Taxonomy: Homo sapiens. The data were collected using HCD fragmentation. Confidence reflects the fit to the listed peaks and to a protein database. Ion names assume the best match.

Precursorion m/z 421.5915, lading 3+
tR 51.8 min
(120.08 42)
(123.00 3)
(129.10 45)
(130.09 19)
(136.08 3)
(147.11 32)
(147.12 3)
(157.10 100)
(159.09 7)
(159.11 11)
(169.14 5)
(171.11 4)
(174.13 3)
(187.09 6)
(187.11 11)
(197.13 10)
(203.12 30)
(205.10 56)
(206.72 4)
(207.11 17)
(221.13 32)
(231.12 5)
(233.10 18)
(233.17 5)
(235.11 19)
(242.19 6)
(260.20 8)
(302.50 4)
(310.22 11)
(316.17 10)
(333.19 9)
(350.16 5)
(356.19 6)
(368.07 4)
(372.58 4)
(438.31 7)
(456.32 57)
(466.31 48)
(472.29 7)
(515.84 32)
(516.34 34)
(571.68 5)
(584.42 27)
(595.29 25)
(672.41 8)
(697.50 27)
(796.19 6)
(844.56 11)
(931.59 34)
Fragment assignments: 147.11 is y1+, 260.20 is y2+, 456.32 is y4+, 584.42 is y5+, 697.50 is y6+, 844.56 is y7+, 931.59 is y8+, 466.31 is y8++, 515.84 is y9++, 233.10 is b2+, 129.10 is y1-H2O+, 130.09 is y1-NH3+, 242.19 is y2-H2O+, 438.31 is y4-H2O+, 205.10 is a2+, 159.11 is int. VS-CO, 169.14 is int. PV-CO, 187.11 is int. VS, 197.13 is int. PV, 203.12 is int. MV-CO, 207.11 is int. SF-CO, 231.12 is int. MV, 235.11 is int. SF, 310.22 is int. PVL, 120.08 is immonium F, 516.34 is y9++ 13C
Top hit: TMVSFLKPVLK
Confidence: confident
Modifications: none
Elemental formula: C60H103N13O14S
Error: +4.6 ppm
Intensity explained: 70%
Bond coverage: 8 of 10
From protein: Gamma-tubulin complex component 5 (TUBGCP5, Q96RT8)
Measured neutral mass: 1261.753 Da